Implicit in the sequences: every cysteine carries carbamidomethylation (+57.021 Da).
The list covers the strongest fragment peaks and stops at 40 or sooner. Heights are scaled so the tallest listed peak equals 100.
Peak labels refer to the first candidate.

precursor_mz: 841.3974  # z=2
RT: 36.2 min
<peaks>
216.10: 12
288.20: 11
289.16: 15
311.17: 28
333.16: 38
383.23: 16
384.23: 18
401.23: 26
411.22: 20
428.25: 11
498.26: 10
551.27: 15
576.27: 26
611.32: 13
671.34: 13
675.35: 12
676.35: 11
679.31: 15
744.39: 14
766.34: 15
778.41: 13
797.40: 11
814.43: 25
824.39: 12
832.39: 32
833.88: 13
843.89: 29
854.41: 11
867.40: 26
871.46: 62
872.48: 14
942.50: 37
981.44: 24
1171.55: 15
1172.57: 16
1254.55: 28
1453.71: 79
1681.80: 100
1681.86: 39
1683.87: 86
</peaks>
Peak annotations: {"y3": 289.16, "y5": 551.27, "y6": 679.31, "y7": 766.34, "y8": 867.40, "y9": 981.44, "y11": 1254.55, "b2": 216.10, "b4": 428.25, "b3-H2O": 311.17, "b4-NH3": 411.22, "b5-NH3": 498.26, "b7-H2O": 797.40, "precursor-H2O++": 832.39, "precursor": 1681.80}
Shortlist: {"QSIVSWNTSQFDGGR": 0.99}
PTMs: none | Chemical formula: C72H108N22O25 | Mass error: -3.2 ppm | Explained intensity: 36% | Bonds covered: 8 of 14 | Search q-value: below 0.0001 | From protein: TonB-dependent receptor protein (CCNA_00224, A0A0H3C698) | Position in protein: 144-158 | Order not fixed by the main ion series: Q1-S2, I3-V4, S5-W6, F11-D12, G13-R15

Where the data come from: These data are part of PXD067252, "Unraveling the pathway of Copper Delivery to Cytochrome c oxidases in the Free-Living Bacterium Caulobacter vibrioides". Origin (species): Caulobacter vibrioides NA1000. Sample details: strain: NA1000; material: whole cells. The peptides come from proteins digested with trypsin. Acquisition instrument: timsTOF Pro.